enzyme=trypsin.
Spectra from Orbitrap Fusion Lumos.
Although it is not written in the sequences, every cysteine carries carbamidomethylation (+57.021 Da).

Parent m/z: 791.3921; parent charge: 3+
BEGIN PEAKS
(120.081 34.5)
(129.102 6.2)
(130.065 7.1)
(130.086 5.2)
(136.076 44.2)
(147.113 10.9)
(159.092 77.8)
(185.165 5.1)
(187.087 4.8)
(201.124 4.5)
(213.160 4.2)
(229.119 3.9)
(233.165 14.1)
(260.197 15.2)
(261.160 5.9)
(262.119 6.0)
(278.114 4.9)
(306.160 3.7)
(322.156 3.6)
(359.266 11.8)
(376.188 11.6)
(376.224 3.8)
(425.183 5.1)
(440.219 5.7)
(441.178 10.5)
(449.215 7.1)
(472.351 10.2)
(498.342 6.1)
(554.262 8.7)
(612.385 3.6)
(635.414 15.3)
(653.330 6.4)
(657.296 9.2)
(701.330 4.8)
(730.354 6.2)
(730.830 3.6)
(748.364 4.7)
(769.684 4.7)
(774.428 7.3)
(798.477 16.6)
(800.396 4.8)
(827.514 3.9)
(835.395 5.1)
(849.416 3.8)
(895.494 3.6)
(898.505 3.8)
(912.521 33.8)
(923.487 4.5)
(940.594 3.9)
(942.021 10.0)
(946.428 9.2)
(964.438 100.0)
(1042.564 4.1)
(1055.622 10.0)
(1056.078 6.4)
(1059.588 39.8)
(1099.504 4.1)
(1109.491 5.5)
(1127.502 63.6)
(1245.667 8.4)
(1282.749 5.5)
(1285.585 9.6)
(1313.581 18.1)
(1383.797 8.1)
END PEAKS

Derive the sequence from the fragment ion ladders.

Precursor m/z = 791.3921, charge = 3+, neutral mass = 2371.154 Da.

We read the y series from the C-terminus, starting from water plus a proton (19.018):
y1 147.113: +128.095 = K
y2 260.197: +113.084 = L/I
y3 359.266: +99.069 = V
y4 472.351: +113.085 = L/I
y5 635.414: +163.063 = Y
y6 798.477: +163.063 = Y
y7 912.521: +114.044 = N
y8 1059.588: +147.067 = F
y9 1245.667: +186.079 = W
Gap from the last y ion to MH+: 1126.49 = a gap, left open

b fragments, read from the N-terminus, starting with one proton (1.007):
b 449.215: +448.208 = a gap, left open
b 748.364: +299.149 = a gap that may be L/I + W (this step gives no order)
b 849.416: +101.052 = T
b 964.438: +115.022 = D
b 1127.502: +163.064 = Y
b 1313.581: +186.079 = W

Putting the steps together: [gap 448.208][gap 299.149]TDYWFNYYLVLK. This is not a full sequence. I and L are not distinguished.

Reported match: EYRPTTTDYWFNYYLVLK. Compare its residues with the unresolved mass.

448.208 = EYR (calculated 448.207)
299.149 = PTT (calculated 299.148)
The whole peptide comes to 2371.152 Da, against 2371.154 measured.

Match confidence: very high
Peaks accounted for: b8 = 964.438, imm(W) = 159.092, b9 = 1127.502, imm(Y) = 136.076, y8 = 1059.588, imm(F) = 120.081, y7 = 912.521, b10 = 1313.581, y6 = 798.477, y5 = 635.414, y2 = 260.197, y3 = 359.266, y1 = 147.113, int. NYY = 441.178, y4 = 472.351, a10 = 1285.585, b10^2 = 657.296, b8-H2O = 946.428, int. NYYL = 554.262, y9 = 1245.667, b3 = 449.215, y1-H2O = 129.102, b6-H2O = 730.354, int. FN = 262.119, int. YYL = 440.219, b9-H2O = 1109.491, y1-NH3 = 130.086, int. FNY = 425.183, int. LV-CO = 185.165, int. NY = 278.114, b6 = 748.364, int. LV = 213.160, a9 = 1099.504, y8-NH3 = 1042.564, int. YLV = 376.224, b7 = 849.416, b11^2 = 730.830, y7-NH3 = 895.494
Probable co-eluting peptide: FLDLSGNQLTNIDLSKNPLLR [z=3] - b2 = 261.160, b3 = 376.188, y4 = 498.342, y5 = 612.385, y7 = 827.514, y8 = 940.594, y9 = 1055.622, y11 = 1282.749, y12 = 1383.797